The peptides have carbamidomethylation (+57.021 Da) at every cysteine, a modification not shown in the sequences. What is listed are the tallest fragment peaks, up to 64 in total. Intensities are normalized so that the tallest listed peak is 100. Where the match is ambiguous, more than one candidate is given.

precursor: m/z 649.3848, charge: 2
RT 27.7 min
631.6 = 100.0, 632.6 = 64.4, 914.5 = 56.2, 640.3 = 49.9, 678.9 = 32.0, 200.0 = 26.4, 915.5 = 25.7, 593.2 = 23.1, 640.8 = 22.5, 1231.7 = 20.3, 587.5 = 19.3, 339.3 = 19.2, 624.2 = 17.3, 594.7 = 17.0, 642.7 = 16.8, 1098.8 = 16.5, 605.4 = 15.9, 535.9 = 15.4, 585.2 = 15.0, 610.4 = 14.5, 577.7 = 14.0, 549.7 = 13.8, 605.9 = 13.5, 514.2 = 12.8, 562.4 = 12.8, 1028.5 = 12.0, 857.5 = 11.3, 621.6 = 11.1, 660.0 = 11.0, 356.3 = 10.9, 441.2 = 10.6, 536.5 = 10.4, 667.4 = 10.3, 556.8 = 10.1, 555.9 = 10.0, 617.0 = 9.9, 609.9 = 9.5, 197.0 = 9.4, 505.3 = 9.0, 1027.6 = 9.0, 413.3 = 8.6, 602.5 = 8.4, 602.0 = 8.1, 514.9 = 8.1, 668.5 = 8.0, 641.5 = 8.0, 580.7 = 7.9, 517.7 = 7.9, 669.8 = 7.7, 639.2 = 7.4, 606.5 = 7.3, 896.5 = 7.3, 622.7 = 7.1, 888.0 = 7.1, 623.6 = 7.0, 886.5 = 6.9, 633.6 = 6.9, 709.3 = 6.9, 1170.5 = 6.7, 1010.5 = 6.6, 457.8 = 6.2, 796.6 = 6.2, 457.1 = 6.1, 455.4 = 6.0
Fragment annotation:
ion	m/z
b3	200.0
a5	356.3
a6	413.3
b6	441.2
y10^2+	457.8
y6	587.5
y9	857.5
y10	914.5
y10 isotope	915.5
y11	1027.6
y12	1098.8
Candidates, best first:
1. AGAAIGAQAGAALKK (0.99)
Theoretical neutral mass: 1296.7514 Da
Precursor error: +2.8 ppm
Explained intensity: 20%
Backbone bonds with an ion: 5 of 14
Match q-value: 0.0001
Species: Escherichia coli
Precursor neutral mass: 1296.755 Da

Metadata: Taxon: Escherichia coli. Recorded for this sample: material: cells. The digest was prepared with trypsin. Analysis was carried out on LTQ Orbitrap Elite. Fragments were measured at unit resolution, so match them within 0.5 m/z.